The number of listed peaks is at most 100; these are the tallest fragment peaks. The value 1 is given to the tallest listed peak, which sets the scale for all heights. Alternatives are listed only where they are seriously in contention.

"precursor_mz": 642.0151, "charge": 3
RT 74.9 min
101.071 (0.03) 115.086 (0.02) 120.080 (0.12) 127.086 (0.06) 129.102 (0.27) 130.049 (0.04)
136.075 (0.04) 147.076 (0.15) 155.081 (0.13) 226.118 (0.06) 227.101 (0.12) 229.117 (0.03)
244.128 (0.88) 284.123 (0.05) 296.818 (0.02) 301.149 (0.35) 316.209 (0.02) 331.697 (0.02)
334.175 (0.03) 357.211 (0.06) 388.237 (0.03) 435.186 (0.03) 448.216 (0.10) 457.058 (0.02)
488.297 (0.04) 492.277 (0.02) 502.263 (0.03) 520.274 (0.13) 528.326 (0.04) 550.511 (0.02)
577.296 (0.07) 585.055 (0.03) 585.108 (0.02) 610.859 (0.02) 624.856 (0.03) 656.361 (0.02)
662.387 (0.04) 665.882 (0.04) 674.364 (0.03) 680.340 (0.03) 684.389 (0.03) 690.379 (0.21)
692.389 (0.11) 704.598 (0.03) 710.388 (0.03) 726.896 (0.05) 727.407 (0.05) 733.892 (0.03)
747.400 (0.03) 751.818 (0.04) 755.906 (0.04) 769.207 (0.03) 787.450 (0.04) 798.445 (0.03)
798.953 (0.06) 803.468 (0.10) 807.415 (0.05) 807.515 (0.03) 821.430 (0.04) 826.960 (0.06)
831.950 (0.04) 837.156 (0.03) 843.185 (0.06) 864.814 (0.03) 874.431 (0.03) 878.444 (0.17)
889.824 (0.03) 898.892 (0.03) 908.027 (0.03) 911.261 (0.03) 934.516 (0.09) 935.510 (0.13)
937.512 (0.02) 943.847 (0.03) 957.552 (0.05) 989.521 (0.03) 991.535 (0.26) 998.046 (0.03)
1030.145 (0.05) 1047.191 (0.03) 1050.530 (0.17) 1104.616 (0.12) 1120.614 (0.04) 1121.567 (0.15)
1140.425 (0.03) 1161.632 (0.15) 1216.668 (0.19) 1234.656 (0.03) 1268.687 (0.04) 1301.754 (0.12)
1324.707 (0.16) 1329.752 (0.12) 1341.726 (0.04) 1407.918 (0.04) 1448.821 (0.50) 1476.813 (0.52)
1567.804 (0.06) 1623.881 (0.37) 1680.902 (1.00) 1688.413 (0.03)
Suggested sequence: LDKYGILADARLFFGPQ
Certainty: 0.99
PTMs: none
Theoretical neutral mass: 1923.0254 Da
Mass error: -1.0 ppm
Matched intensity: 66%
Bonds covered: 14 of 16
Protein match: Fermitin family homolog 3 (FERMT3, Q32LP0)
Protein positions: 80-96
Fragment assignments:
- b15, 1680.902
- y2, 244.128
- b13, 1476.813
- a13, 1448.821
- b14, 1623.881
- y3, 301.149
- b6, 690.379
- b11, 1216.668
- y9, 1050.530
- y10, 1121.567
- y1, 147.076
- internal GP, 155.081
- b4, 520.274
- y8, 935.510
- a12, 1301.754
- immonium F, 120.080
- y2-NH3, 227.101
- b12, 1329.752
- b7, 803.468
- y4, 448.216
- b5, 577.296
- b3, 357.211
- internal GP-CO, 127.086
- y2-H2O, 226.118
- y3-NH3, 284.123
- immonium Y, 136.075
- y1-NH3, 130.049
- b15-H2O++, 831.950
- internal ARLF, 488.297
- a6, 662.387
- y11, 1234.656
- b9, 989.521
- internal YGI, 334.175
- b4-H2O, 502.263
- b2, 229.117
- immonium Q, 101.071
- a4, 492.277

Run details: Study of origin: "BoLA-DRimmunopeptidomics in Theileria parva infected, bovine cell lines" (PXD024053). The origin of the sample is Bos taurus. Digestion enzyme: none used.